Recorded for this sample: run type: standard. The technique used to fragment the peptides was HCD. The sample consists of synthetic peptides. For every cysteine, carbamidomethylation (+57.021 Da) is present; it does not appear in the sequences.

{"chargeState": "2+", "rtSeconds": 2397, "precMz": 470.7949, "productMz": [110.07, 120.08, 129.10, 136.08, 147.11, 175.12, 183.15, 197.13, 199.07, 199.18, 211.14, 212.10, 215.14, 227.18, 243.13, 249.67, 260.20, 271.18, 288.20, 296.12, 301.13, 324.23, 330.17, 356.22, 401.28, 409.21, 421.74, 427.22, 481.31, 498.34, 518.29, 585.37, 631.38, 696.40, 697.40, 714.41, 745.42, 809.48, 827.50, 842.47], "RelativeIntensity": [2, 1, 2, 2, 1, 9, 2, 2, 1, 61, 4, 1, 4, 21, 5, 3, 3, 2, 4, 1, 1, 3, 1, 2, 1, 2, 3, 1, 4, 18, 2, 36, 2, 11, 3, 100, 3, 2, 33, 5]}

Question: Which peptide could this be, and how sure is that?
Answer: ILESPLLR (99%)

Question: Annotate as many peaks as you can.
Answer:
ion	m/z
y(1)	175.12
PL-CO internal	183.15
a(2)	199.18
PL internal	211.14
LE-CO internal	215.14
b(2)	227.18
LE internal	243.13
y(4)²⁺	249.67
y(2)-NH3	271.18
y(2)	288.20
PLL internal	324.23
LES internal	330.17
b(3)	356.22
y(3)	401.28
LESP internal	427.22
y(4)-NH3	481.31
y(4)	498.34
y(5)	585.37
y(6)-H2O	696.40
y(6)	714.41
y(7)-H2O	809.48
y(7)	827.50

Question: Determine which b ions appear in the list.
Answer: b2 and b3.

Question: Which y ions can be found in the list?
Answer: y1, y2, y3, y4, y5, y6 and y7.

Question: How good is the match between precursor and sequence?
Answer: The deviation from the calculated m/z of 470.7949 is -0.1 ppm.

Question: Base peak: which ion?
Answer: mz=714.41; ion=y(6); description=the last 6 residues (ESPLLR), charge 1+